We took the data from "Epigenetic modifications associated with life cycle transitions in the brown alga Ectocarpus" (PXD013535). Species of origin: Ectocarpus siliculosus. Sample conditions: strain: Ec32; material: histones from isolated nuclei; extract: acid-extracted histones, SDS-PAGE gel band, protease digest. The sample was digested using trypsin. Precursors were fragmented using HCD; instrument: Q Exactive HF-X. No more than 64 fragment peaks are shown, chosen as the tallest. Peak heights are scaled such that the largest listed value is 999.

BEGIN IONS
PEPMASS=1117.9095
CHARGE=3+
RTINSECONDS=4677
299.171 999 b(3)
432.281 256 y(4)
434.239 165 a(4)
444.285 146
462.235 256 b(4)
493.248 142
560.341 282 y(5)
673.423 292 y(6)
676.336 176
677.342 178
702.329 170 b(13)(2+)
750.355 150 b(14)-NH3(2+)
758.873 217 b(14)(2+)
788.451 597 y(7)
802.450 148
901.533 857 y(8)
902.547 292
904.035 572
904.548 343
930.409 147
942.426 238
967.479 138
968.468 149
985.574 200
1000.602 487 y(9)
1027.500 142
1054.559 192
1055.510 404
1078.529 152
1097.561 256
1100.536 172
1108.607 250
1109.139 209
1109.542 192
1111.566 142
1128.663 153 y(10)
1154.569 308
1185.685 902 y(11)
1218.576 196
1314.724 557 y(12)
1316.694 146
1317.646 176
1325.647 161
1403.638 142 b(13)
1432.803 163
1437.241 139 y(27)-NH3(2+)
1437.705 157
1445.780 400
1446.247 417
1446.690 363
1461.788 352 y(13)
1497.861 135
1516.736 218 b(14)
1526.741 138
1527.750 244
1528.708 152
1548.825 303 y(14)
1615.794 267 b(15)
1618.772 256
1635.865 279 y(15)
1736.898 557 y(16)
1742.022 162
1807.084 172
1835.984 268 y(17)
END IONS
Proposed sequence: GQIYPTGEKSNNNIVTSSFEGQVIDIQTLAK
Match probability: 99%
Modifications: none | Precursor error: +2.2 ppm | Matched intensity: 50% | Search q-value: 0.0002 | From protein: Cytochrome f (petA, D1J7B1) | Residues: 188-218 | Taxon: Ectocarpus siliculosus | Neutral mass: 3350.707 Da | Stretches of unproven order: G1-I3, P5-N13, T28-K31